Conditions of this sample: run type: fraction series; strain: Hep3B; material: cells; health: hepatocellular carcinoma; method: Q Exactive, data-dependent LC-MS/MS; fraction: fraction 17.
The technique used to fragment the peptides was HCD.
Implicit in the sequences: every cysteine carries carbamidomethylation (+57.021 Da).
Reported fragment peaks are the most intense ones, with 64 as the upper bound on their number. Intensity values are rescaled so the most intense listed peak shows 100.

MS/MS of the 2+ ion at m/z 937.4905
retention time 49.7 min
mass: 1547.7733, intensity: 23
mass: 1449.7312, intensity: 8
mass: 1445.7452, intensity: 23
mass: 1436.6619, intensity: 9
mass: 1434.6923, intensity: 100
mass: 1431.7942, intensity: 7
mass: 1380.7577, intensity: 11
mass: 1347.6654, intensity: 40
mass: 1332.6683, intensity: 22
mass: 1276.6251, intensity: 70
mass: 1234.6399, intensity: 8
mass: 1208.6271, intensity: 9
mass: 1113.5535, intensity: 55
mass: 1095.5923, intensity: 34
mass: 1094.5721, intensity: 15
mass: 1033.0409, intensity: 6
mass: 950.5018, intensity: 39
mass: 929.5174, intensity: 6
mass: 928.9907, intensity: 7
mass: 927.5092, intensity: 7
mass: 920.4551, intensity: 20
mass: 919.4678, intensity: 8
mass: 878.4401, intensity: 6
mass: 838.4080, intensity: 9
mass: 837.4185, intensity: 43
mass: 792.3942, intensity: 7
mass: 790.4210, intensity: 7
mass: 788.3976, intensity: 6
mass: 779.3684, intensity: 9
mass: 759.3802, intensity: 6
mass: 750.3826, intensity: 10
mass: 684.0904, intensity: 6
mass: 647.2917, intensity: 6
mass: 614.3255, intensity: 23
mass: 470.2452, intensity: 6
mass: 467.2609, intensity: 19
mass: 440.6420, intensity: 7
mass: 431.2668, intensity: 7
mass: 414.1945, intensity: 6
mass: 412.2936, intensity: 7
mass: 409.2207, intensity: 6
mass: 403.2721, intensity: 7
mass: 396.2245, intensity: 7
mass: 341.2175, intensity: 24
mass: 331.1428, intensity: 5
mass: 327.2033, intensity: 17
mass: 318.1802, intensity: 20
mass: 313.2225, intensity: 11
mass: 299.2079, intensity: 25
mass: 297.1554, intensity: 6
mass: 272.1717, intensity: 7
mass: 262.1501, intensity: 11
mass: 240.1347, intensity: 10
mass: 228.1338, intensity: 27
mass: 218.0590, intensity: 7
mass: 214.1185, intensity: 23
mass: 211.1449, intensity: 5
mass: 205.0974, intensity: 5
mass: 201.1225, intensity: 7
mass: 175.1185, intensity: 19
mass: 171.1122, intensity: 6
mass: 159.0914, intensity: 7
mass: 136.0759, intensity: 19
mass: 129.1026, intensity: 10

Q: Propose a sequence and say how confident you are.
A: VGGLLSAYYLSGEEIFR [0.99]

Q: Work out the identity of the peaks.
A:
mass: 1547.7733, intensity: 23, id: y13
mass: 1449.7312, intensity: 8, id: none
mass: 1445.7452, intensity: 23, id: none
mass: 1436.6619, intensity: 9, id: none
mass: 1434.6923, intensity: 100, id: y12
mass: 1431.7942, intensity: 7, id: none
mass: 1380.7577, intensity: 11, id: none
mass: 1347.6654, intensity: 40, id: y11
mass: 1332.6683, intensity: 22, id: none
mass: 1276.6251, intensity: 70, id: y10
mass: 1234.6399, intensity: 8, id: none
mass: 1208.6271, intensity: 9, id: none
mass: 1113.5535, intensity: 55, id: y9
mass: 1095.5923, intensity: 34, id: none
mass: 1094.5721, intensity: 15, id: none
mass: 1033.0409, intensity: 6, id: none
mass: 950.5018, intensity: 39, id: y8
mass: 929.5174, intensity: 6, id: none
mass: 928.9907, intensity: 7, id: prec-NH3²⁺
mass: 927.5092, intensity: 7, id: none
mass: 920.4551, intensity: 20, id: none
mass: 919.4678, intensity: 8, id: none
mass: 878.4401, intensity: 6, id: none
mass: 838.4080, intensity: 9, id: none
mass: 837.4185, intensity: 43, id: y7
mass: 792.3942, intensity: 7, id: none
mass: 790.4210, intensity: 7, id: none
mass: 788.3976, intensity: 6, id: none
mass: 779.3684, intensity: 9, id: none
mass: 759.3802, intensity: 6, id: none
mass: 750.3826, intensity: 10, id: y6
mass: 684.0904, intensity: 6, id: none
mass: 647.2917, intensity: 6, id: none
mass: 614.3255, intensity: 23, id: none
mass: 470.2452, intensity: 6, id: none
mass: 467.2609, intensity: 19, id: none
mass: 440.6420, intensity: 7, id: none
mass: 431.2668, intensity: 7, id: none
mass: 414.1945, intensity: 6, id: none
mass: 412.2936, intensity: 7, id: none
mass: 409.2207, intensity: 6, id: none
mass: 403.2721, intensity: 7, id: none
mass: 396.2245, intensity: 7, id: none
mass: 341.2175, intensity: 24, id: int GGLL
mass: 331.1428, intensity: 5, id: none
mass: 327.2033, intensity: 17, id: b4
mass: 318.1802, intensity: 20, id: none
mass: 313.2225, intensity: 11, id: none
mass: 299.2079, intensity: 25, id: a4
mass: 297.1554, intensity: 6, id: none
mass: 272.1717, intensity: 7, id: none
mass: 262.1501, intensity: 11, id: none
mass: 240.1347, intensity: 10, id: none
mass: 228.1338, intensity: 27, id: int GGL
mass: 218.0590, intensity: 7, id: none
mass: 214.1185, intensity: 23, id: b3
mass: 211.1449, intensity: 5, id: none
mass: 205.0974, intensity: 5, id: none
mass: 201.1225, intensity: 7, id: int LS
mass: 175.1185, intensity: 19, id: y1
mass: 171.1122, intensity: 6, id: int GL
mass: 159.0914, intensity: 7, id: none
mass: 136.0759, intensity: 19, id: Imm-Y
mass: 129.1026, intensity: 10, id: a2

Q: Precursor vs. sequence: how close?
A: Referenced to the computed m/z of 937.4884, the error is +2.3 ppm.